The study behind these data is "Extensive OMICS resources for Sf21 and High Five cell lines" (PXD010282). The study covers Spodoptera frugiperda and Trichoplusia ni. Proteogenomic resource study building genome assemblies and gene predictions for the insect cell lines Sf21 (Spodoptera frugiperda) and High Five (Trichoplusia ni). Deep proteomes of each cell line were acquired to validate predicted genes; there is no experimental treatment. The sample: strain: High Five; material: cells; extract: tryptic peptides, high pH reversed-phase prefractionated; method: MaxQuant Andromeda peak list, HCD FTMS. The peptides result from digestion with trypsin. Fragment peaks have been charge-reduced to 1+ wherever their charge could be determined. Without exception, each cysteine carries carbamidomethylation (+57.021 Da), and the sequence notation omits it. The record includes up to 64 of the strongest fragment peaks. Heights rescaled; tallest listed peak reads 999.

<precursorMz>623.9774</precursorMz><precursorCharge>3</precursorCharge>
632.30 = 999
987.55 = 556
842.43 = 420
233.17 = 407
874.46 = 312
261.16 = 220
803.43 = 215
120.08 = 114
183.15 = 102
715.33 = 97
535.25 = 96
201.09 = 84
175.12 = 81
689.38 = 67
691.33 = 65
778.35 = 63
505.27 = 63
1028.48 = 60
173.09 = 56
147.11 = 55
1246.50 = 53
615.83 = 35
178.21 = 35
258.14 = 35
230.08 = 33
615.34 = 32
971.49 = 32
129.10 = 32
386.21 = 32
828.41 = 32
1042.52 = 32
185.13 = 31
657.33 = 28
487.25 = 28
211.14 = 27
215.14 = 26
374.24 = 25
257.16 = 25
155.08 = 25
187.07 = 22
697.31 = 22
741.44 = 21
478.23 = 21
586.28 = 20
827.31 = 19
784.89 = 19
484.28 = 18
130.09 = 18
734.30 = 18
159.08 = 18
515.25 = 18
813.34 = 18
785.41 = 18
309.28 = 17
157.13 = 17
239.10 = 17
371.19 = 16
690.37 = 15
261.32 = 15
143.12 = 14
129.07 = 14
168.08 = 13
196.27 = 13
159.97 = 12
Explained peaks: 175.12 = y1, 478.23 = y4, 535.25 = y5, 632.30 = y6, 842.43 = y8, 971.49 = y9, 1042.52 = y10, 201.09 = b2, 586.28 = b7, 715.33 = b8, 828.41 = b9, 1028.48 = b11, 697.31 = b8-H2O, 173.09 = a2, 129.07 = internal-GA, 155.08 = internal-PG, 157.13 = internal-IA-CO, 183.15 = internal-PL-CO, 185.13 = internal-IA, 211.14 = internal-PL, 371.19 = internal-AGIE
Possible identities:
#1 AESGAGIEIAEPLPGSTDR	99%
PTMs: none; Calculated monoisotopic mass: 1868.9116 Da; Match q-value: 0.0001; Protein: Heterogeneous nuclear ribonucleoprotein K isoform X1 (LOC113503775, A0A7E5WLP0); Protein positions: 334-352; Measured neutral mass: 1868.910 Da